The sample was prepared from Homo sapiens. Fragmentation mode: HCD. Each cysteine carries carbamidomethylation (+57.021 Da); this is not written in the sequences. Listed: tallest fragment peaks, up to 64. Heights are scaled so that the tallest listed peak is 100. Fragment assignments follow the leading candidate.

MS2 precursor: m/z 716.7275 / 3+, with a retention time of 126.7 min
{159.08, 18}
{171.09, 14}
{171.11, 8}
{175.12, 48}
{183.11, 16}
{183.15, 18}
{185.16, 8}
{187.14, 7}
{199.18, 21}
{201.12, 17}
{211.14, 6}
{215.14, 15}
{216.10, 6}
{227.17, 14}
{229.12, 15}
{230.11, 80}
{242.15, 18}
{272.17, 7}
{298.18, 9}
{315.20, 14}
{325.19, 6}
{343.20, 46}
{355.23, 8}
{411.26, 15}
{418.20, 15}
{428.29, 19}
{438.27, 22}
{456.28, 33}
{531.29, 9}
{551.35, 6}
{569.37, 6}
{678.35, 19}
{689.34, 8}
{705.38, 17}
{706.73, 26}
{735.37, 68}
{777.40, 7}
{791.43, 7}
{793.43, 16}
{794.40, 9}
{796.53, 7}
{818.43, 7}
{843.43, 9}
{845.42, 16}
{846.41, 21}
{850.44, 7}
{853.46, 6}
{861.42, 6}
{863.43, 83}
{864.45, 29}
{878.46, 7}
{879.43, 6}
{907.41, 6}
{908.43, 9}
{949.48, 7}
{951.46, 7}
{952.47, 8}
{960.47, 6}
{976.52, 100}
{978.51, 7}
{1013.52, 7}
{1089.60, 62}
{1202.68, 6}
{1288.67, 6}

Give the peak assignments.
175.12	y1
230.11	int TGA
242.15	int GAL
343.20	int TGAL
355.23	int LLQ
418.20	y3
531.29	y4
678.35	y5
735.37	y6
845.42	y7-H2O
846.41	y7-NH3
863.43	y7
976.52	y8
978.51	b18-H2O^2+
1089.60	y9
1202.68	y10

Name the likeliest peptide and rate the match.
SEQIMKTGALLLQGFIQDR - very likely, 90%

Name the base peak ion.
The peak at m/z 976.52 is assigned to y8, which represents the last 8 residues (LQGFIQDR), charge 1+.

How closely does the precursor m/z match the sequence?
The calculated value is m/z 716.7209, and the resulting error is +9.2 ppm.

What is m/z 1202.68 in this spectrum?
The ion at m/z 1202.68 is y10, corresponding to the last 10 residues (LLLQGFIQDR), charge 1+.

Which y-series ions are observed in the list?
y1, y3, y4, y5, y6, y7, y8, y9 and y10.